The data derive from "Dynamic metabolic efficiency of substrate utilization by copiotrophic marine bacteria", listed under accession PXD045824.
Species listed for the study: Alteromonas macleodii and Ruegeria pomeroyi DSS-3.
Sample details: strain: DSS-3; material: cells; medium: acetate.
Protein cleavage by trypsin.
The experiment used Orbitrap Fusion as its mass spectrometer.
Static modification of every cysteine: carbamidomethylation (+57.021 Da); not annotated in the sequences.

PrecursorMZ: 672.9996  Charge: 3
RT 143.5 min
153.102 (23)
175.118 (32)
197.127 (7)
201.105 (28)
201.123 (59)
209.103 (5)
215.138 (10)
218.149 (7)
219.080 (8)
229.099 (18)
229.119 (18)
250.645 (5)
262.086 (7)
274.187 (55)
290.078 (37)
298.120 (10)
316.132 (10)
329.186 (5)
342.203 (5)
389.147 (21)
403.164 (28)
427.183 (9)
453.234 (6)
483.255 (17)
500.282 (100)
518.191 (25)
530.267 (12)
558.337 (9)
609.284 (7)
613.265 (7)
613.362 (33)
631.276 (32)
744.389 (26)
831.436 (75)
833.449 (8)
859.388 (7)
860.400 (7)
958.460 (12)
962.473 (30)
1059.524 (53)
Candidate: DICELLDVPMSMLPEVR, probability 99%
Mods: only the fixed ones | Calculated mass: 2015.9730 Da | Cleavages seen: 12 of 16 | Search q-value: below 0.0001 | Protein: Glycerol kinase (glpK, Q5LWR1) | Protein positions: 200-216
Explained peaks: 175.118 y_1+; 197.127 internal VP; 201.105 internal PM-CO; 201.123 a_2+; 219.080 internal MS; 229.099 internal PM; 229.119 b_2+; 250.645 y_4++; 262.086 internal CE-CO; 274.187 y_2+; 290.078 internal CE; 298.120 internal PMS-H2O; 316.132 internal PMS; 342.203 internal LLD; 389.147 b_3+; 403.164 internal ICE; 483.255 y_4-NH3+; 500.282 y_4+; 518.191 b_4+; 530.267 y_9++; 613.265 b_5-H2O+; 613.362 y_5+; 631.276 b_5+; 831.436 y_7+; 859.388 b_7+; 958.460 b_8+; 962.473 y_8+; 1059.524 y_9+